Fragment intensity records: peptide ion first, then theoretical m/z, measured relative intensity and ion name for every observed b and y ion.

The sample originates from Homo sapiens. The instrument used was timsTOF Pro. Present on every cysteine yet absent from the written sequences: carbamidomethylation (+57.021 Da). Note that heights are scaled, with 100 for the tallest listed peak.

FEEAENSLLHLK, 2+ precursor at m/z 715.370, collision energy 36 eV
{397.256, 100}(y(3))  {807.316, 91}(b(7))  {1024.579, 76}(y(9))  {406.161, 74}(b(3))  {623.424, 69}(y(5))  {510.340, 67}(y(4))  {477.198, 59}(b(4))  {1033.484, 49}(b(9))
{1153.621, 49}(y(10))  {277.118, 43}(b(2))  {710.456, 43}(y(6))  {824.499, 41}(y(7))  {953.541, 37}(y(8))  {1282.664, 35}(y(11))

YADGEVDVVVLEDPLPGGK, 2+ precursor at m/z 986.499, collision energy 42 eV
{350.135, 100}(b(3))  {635.267, 97}(b(6))  {568.345, 75}(y(6))  {948.431, 72}(b(9))  {750.294, 66}(b(7))  {536.199, 63}(b(5))  {1160.583, 62}(b(11))  {1047.499, 59}(b(10))
{358.208, 55}(y(4))  {1123.636, 54}(y(11))  {812.415, 52}(y(8))  {1614.790, 52}(b(15))  {925.499, 47}(y(9))  {1337.731, 41}(y(13))  {1436.800, 39}(y(14))  {683.372, 32}(y(7))
{1404.653, 32}(b(13))  {1565.842, 30}(y(15))  {1024.567, 27}(y(10))  {849.362, 24}(b(8))  {1222.704, 16}(y(12))

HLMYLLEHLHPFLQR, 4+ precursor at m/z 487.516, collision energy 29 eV
{563.330, 100}(y(4))  {382.191, 89}(b(3))  {251.150, 81}(b(2))  {524.296, 81}(y(8)(2+))  {575.807, 76}(b(9)(2+))  {645.359, 67}(y(10)(2+))  {658.338, 63}(b(5))  {282.169, 61}(y(4)(2+))
{545.254, 57}(b(4))  {660.383, 50}(y(5))  {910.526, 49}(y(7))  {797.442, 48}(y(6))  {771.422, 47}(b(6))  {1037.524, 46}(b(8))  {416.262, 43}(y(3))  {900.465, 30}(b(7))
{399.224, 27}(y(6)(2+))

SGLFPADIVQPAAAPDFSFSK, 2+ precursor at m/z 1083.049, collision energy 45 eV
{405.213, 100}(b(4))  {827.393, 77}(y(7))  {573.303, 66}(b(6))  {1137.557, 54}(y(11))  {1040.505, 52}(y(10))  {801.414, 52}(b(8))  {900.483, 46}(b(9))  {1338.705, 42}(b(14))
{502.266, 39}(b(5))  {1267.668, 39}(b(13))  {688.330, 37}(b(7))  {898.430, 37}(y(8))  {969.468, 31}(y(9))  {1028.541, 30}(b(10))

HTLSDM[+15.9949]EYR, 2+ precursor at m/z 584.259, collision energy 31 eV
{929.403, 100}(y(7))  {338.182, 98}(y(2))  {993.398, 95}(b(8))  {554.257, 73}(b(5))  {816.319, 69}(y(6))  {1030.451, 24}(y(8))

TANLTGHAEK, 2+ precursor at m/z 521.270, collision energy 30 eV
{642.321, 100}(y(6))  {541.273, 92}(y(5))  {347.193, 72}(y(3))  {484.251, 64}(y(4))  {755.405, 63}(y(7))  {869.448, 61}(y(8))

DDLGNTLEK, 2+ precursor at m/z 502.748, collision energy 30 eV
{231.061, 100}(b(2))  {389.239, 69}(y(3))  {490.287, 69}(y(4))  {774.436, 57}(y(7))  {729.341, 53}(b(7))  {276.155, 51}(y(2))  {661.352, 50}(y(6))  {889.463, 44}(y(8))
{604.330, 31}(y(5))

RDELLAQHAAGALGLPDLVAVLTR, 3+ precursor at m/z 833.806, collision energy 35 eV
{758.915, 100}(b(15)(2+))  {617.320, 88}(b(12)(2+))  {517.773, 72}(b(9)(2+))  {702.373, 66}(b(14)(2+))  {837.489, 49}(y(17)(2+))  {963.501, 48}(b(8))  {673.862, 46}(b(13)(2+))  {983.588, 41}(y(9))
{1034.538, 39}(b(9))  {553.291, 39}(b(10)(2+))  {1153.694, 39}(y(11))  {482.254, 38}(b(8)(2+))  {492.298, 36}(y(9)(2+))  {1465.874, 35}(y(15))  {971.031, 34}(b(19)(2+))  {559.356, 31}(y(5))
{698.383, 28}(b(6))  {627.346, 25}(b(5))  {1266.778, 25}(y(12))  {1536.911, 24}(y(16))  {886.536, 24}(y(8))  {771.509, 23}(y(7))  {658.425, 20}(y(6))  {1096.672, 20}(y(10))
{1233.633, 20}(b(12))  {826.442, 9}(b(7))  {581.802, 3}(b(11)(2+))

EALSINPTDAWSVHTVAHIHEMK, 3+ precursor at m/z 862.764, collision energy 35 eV
{1137.060, 100}(y(20)(2+))  {865.435, 89}(y(7))  {544.255, 63}(y(4))  {628.330, 54}(b(6))  {861.428, 52}(b(16)(2+))  {1037.002, 48}(y(18)(2+))  {1093.544, 42}(y(19)(2+))  {979.981, 40}(y(17)(2+))

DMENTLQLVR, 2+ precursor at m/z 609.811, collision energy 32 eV
{515.330, 100}(y(4))  {729.462, 90}(y(6))  {972.547, 88}(y(8))  {387.271, 74}(y(3))  {843.505, 73}(y(7))  {945.435, 70}(b(8))  {628.414, 50}(y(5))  {832.351, 42}(b(7))

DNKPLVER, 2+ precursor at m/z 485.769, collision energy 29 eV
{613.367, 100}(y(5))  {516.314, 34}(y(4))  {304.162, 25}(y(2))  {741.462, 21}(y(6))  {403.230, 15}(y(3))

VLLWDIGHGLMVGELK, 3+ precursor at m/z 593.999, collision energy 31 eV
{784.419, 100}(y(14)(2+))  {634.837, 94}(y(12)(2+))  {696.379, 84}(b(13)(2+))  {446.261, 65}(y(4))  {260.197, 58}(y(2))  {520.781, 58}(y(10)(2+))  {496.272, 57}(b(9)(2+))  {1040.556, 55}(y(10))
{840.961, 43}(y(15)(2+))  {846.475, 39}(y(8))  {492.271, 37}(y(9)(2+))  {545.329, 34}(y(5))  {326.244, 32}(b(3))  {1153.640, 29}(y(11))  {983.534, 25}(y(9))  {1268.667, 24}(y(12))
{727.877, 23}(y(13)(2+))  {789.454, 23}(y(7))  {676.370, 10}(y(6))  {1235.661, 5}(b(11))

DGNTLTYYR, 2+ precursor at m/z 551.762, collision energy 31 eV
{602.293, 100}(y(4))  {715.377, 80}(y(5))  {602.278, 58}(b(6))  {816.425, 45}(y(6))  {338.182, 41}(y(2))  {501.246, 38}(y(3))  {388.146, 21}(b(4))